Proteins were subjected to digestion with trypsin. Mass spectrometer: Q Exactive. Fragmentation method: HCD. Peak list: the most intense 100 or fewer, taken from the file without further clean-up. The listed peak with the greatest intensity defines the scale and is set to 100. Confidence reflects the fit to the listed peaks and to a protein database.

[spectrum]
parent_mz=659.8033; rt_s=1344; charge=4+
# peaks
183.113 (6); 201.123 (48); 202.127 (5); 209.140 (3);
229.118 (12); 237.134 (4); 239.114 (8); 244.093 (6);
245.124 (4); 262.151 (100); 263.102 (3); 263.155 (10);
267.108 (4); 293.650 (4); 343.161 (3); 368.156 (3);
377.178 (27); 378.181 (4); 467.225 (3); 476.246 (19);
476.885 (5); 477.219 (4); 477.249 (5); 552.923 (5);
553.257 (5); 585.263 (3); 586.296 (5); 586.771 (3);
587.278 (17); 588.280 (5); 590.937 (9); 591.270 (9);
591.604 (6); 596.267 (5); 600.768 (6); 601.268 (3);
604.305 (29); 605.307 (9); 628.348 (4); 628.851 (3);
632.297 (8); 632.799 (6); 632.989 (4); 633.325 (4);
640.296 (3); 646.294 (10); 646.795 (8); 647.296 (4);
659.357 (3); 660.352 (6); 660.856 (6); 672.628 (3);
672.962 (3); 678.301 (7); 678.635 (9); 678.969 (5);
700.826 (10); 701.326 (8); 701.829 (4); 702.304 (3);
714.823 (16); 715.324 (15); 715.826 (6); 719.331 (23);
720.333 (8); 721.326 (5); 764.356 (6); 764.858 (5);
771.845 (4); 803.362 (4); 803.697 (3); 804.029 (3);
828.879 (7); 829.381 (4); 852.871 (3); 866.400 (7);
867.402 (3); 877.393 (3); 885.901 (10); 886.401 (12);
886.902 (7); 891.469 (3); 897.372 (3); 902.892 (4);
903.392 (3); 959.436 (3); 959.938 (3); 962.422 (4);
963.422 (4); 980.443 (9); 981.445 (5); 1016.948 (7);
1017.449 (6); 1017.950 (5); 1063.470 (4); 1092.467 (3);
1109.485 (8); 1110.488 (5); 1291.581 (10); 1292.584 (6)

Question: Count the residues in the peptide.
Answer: It contains 21 residues.

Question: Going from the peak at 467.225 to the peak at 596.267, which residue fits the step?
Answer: Observed difference: 129.042. Matching residue: glutamate (E). Residue mass: 129.043.

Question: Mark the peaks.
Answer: y2 +SR at 262.15; y3 +D at 377.18; y4 +V at 476.25; y5 +Q at 604.31; y6 +D at 719.33; y7 +F at 866.40; y8 +N at 980.44; y9 +E at 1109.49; y19+++ at 803.36; b2 +DL at 229.12; b4 +TH at 467.23; b5 +E at 596.27; b7 +WD at 897.37; b10 +RTH at 1291.58; b10++ at 646.29; b11++ +H at 714.82; b11+++ at 476.89; b12++ +V at 764.36; b13++ +E at 828.88; b13+++ at 552.92; b14++ +N at 885.90; b14+++ at 590.94; b15++ +F at 959.44; b16++ +D at 1016.95; b16+++ at 678.30; y2-NH3 at 245.12; y5-H2O at 586.30; y5-NH3 at 587.28; y5-H2O++ at 293.65; y6-NH3 at 702.30; y9-NH3 at 1092.47; b14-NH3++ at 877.39; a2 at 201.12; internal HV-CO at 209.14; internal HV at 237.13; internal TH at 239.11; internal EN at 244.09; internal FD at 263.10; internal HE at 267.11; internal VEN at 343.16; internal THE at 368.16; a2 isotope at 202.13; y2 isotope at 263.16; y3 isotope at 378.18; b11+++ isotope at 477.22; y4 isotope at 477.25; b13+++ isotope at 553.26; y5-NH3 isotope at 588.28; b14+++ isotope at 591.27; b14+++ 2nd isotope at 591.60; y5 isotope at 605.31; b10++ isotope at 646.80; b10++ 2nd isotope at 647.30; b16+++ isotope at 678.64; b16+++ 2nd isotope at 678.97; b11++ isotope at 715.32; b11++ 2nd isotope at 715.83; y6 isotope at 720.33; b12++ isotope at 764.86; y19+++ isotope at 803.70; y19+++ 2nd isotope at 804.03; b13++ isotope at 829.38; y7 isotope at 867.40; b14++ isotope at 886.40; b14++ 2nd isotope at 886.90; b15++ isotope at 959.94; y8 isotope at 981.45; b16++ isotope at 1017.45; b16++ 2nd isotope at 1017.95; y9 isotope at 1110.49; b10 isotope at 1292.58

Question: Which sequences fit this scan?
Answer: DLTHEWDRTHHVENFDQVDSR - 0.99

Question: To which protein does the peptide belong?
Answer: Putative outer membrane protein (VSAL_I0165, B6EPC2), residues 255 to 275.

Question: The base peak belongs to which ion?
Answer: The signal at m/z 262.151 corresponds to y2, namely the last 2 residues (SR), charge 1+.

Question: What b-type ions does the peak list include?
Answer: b2, b4, b5, b7, b10, b11, b12, b13, b14, b15 and b16.